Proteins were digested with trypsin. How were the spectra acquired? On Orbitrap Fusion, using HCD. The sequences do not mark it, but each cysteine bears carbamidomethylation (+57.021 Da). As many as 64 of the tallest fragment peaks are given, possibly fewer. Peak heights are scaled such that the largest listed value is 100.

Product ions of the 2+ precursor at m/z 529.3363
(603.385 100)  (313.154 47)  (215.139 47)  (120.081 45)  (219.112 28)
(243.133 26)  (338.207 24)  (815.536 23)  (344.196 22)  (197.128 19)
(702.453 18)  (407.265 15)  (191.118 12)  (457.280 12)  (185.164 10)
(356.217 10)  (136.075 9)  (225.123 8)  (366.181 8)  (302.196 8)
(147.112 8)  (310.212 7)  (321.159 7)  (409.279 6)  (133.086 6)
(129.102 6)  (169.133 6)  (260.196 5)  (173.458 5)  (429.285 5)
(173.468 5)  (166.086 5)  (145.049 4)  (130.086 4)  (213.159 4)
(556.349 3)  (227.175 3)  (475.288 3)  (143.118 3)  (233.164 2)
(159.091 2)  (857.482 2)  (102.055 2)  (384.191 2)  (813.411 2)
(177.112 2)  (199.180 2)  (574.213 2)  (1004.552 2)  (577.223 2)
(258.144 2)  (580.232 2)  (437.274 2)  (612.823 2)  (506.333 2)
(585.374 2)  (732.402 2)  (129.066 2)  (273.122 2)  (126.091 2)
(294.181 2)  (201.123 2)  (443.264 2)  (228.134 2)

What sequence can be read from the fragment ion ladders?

The precursor sits at m/z 529.3363 with charge 2+, so the neutral mass is 1056.658 Da.

We read the y series from the C-terminus, starting from water plus a proton (19.018):
y1 147.112: +128.094 = K
y2 260.196: +113.084 = L/I
y3 407.265: +147.069 = F
y4 506.333: +99.068 = V
y5 603.385: +97.052 = P
y6 702.453: +99.068 = V
y7 815.536: +113.083 = L/I
Last y -> MH+ (whole peptide): 242.13 = a gap that could be E + L/I, or K + N

From the N-terminus, the b series, with one proton (1.007) as its origin:
b2 243.133: +242.126 = a gap that could be E + L/I, or K + N
b3 356.217: +113.084 = L/I

These singly charged ions give only part of the sequence: {242.126}LVPVFLK. L = Leu or Ile.

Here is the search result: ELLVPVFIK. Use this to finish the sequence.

- EL: calculated 242.127, observed 242.126
Whole peptide: calculated 1056.658 Da, measured 1056.658.

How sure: 0.99
Matched peaks: [(102.06, "a1"), (120.08, "immonium F"), (129.10, "y1-H2O"), (130.09, "y1-NH3"), (147.11, "y1"), (169.13, "internal VP-CO"), (185.16, "internal LV-CO"), (197.13, "internal VP"), (199.18, "internal LL-CO"), (213.16, "internal LV"), (215.14, "a2"), (225.12, "b2-H2O"), (227.18, "internal LL"), (243.13, "b2"), (260.20, "y2"), (302.20, "y5^2+"), (310.21, "internal LVP"), (338.21, "b3-H2O"), (344.20, "internal PVF"), (356.22, "b3"), (407.27, "y3"), (409.28, "internal LVPV"), (437.27, "b4-H2O"), (443.26, "internal VPVF"), (457.28, "internal PVFI"), (506.33, "y4"), (603.39, "y5"), (702.45, "y6"), (815.54, "y7")]